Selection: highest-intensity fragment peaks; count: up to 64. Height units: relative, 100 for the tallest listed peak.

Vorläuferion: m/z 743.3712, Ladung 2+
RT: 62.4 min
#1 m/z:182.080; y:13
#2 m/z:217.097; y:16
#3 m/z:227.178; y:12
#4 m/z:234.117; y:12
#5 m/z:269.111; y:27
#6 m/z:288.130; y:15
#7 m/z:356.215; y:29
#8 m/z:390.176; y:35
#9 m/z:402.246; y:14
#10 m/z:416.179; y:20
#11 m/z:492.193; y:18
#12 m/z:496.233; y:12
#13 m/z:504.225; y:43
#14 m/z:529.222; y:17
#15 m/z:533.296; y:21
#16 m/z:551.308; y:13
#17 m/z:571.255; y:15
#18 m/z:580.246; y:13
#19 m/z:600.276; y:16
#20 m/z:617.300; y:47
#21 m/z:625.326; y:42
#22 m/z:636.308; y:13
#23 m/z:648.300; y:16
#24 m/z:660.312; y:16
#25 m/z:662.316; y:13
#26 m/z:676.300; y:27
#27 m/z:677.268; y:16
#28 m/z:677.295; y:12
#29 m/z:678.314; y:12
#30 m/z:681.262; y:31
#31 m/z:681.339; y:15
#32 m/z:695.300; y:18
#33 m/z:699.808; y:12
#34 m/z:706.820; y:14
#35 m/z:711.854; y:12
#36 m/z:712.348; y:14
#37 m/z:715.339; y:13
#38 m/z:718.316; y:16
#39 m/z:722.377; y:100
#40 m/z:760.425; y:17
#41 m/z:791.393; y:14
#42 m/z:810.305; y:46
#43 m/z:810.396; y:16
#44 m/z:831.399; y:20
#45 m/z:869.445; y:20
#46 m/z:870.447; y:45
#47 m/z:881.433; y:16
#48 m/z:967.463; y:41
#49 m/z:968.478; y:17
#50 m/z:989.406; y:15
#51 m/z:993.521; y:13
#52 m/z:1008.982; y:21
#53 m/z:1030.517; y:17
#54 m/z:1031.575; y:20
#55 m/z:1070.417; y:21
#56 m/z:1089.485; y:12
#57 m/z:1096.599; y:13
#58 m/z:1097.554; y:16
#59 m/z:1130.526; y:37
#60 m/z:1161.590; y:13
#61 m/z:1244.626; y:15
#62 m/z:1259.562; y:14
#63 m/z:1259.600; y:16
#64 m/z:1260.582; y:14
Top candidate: LLEYSAFMEVQR
ID confidence: highly likely
Molecular formula: C67H104N16O20S
Calculated mass: 1484.7334 Da
Error: -3.7 ppm
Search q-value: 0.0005
Protein match: Transcriptional enhancer factor TEF-5 (TEAD3, Q99594)
Species: Homo sapiens
Residues the ladder does not order: S5-E9, V10-R12
Annotation: b2 227.178; b3 356.215; y3 402.246; y11-NH3 2+ 678.314; y6-H2O 791.393; y8 967.463; y9 1130.526; y10 1259.562

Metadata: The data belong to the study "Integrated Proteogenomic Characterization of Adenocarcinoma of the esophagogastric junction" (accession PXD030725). Source organism: Homo sapiens. Proteins were subjected to digestion with trypsin. Analysis was carried out on autoflex.